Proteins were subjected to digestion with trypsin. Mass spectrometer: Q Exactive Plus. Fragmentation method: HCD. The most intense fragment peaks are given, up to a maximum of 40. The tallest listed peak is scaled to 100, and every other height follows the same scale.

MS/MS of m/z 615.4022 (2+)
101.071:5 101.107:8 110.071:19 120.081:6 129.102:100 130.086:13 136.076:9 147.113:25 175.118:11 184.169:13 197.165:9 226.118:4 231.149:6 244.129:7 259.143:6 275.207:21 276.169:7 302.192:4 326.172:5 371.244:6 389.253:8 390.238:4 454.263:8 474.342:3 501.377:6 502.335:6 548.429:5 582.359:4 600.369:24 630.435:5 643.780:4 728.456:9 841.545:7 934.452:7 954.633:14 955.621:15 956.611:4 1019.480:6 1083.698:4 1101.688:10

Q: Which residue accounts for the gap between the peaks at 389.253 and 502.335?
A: They sit 113.082 apart, and that matches leucine or isoleucine (L/I) (residue mass 113.084).

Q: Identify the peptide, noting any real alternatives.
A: KFIIKPIDKK
How sure: 0.99

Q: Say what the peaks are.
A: a1 at 101.107 | imm F at 120.081 | y1-H2O at 129.102 | y1-NH3 at 130.086 | y1 at 147.113 | internal DK at 244.129 | b2-NH3 at 259.143 | y2 at 275.207 | b2 at 276.169 | internal PID at 326.172 | b3-H2O at 371.244 | b3 at 389.253 | y3 at 390.238 | internal KPID at 454.263 | a4 at 474.342 | b4 at 502.335 | y5-H2O at 582.359 | y5 at 600.369 | b5 at 630.435 | y6 at 728.456 | y7 at 841.545 | y8 at 954.633 | b9 at 1083.698 | y9 at 1101.688

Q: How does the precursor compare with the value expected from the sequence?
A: Theory gives m/z 615.4026; the error is then -0.7 ppm.

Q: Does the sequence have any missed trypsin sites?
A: Missed cleavage count: 2; located after K1 and K9.

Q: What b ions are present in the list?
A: b2, b3, b4, b5 and b9.